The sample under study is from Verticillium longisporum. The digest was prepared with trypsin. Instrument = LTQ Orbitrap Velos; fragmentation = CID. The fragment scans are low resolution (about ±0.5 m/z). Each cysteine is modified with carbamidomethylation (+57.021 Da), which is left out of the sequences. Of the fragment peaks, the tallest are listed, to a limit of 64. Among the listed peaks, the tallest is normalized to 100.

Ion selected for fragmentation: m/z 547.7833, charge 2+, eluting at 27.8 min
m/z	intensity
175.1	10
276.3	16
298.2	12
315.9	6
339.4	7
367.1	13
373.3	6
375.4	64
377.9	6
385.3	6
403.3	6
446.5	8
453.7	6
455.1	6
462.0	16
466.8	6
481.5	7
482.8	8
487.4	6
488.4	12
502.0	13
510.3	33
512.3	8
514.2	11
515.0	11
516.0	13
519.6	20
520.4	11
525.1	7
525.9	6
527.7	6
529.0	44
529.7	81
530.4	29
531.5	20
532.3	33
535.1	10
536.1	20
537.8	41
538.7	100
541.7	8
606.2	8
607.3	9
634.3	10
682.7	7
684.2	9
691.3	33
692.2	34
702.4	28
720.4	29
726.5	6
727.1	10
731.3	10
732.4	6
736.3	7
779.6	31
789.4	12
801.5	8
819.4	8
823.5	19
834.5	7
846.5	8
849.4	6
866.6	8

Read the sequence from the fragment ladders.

Charge 2+ and m/z 547.7833 put the neutral mass of the precursor at 1093.552 Da.

y ladder as read from the C-terminus, with water plus a proton (19.018) as the base:
y1 175.1: +156.1 = R
y2 276.3: +101.2 = T
y3 375.4: +99.1 = V
y4 488.4: +113.0 = L/I
y(n) 779.6: +291.2 = maybe C(+57.02) + M, or K/Q + Y; order not shown
y(n) 866.6: +87.0 = S
From the last y ion to the whole peptide (MH+): 228.0 = maybe D + L/I, or E + V, or M + P, or N + N; order not shown

b series read N-terminus first; origin at a proton (1.007):
b(n) 403.3: +402.3 = a gap, not read here
b(n) 607.3: +204.0 = maybe F + G, or G + M(+15.99); order not shown
b(n) 720.4: +113.1 = L/I
b(n) 819.4: +99.0 = V
Between the last b ion and the whole peptide (MH+ - H2O): 257.1 = maybe A + W, or C(+57.02) + P, or E + K/Q, or R + T; order not shown

Across the two ladders, b 403.3 to the complement of y 779.6: 87.3 = S

So far the sequence reads [gap 228.0]SS[gap 204.0]LVTR, with masses in place of the unread parts. Any L could be I.

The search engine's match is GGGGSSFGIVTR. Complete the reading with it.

GGGG accounts for the 228.0 gap (calc. 228.086).
FG accounts for the 204.0 gap (calc. 204.090).
Total: 1093.552 Da calculated, 1093.552 Da from the precursor.

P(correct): 99%
Fragment ions: 538.7: precursor-H2O(2+), 375.4: y3, 532.3: b7-H2O, 779.6: y7, 720.4: b9, 702.4: b9-H2O, 519.6: y11(2+), 276.3: y2, 488.4: y4, 298.2: b5-H2O, 175.1: y1, 607.3: b8, 866.6: y8, 801.5: b10-H2O, 819.4: b10, 403.3: b6, 385.3: b6-H2O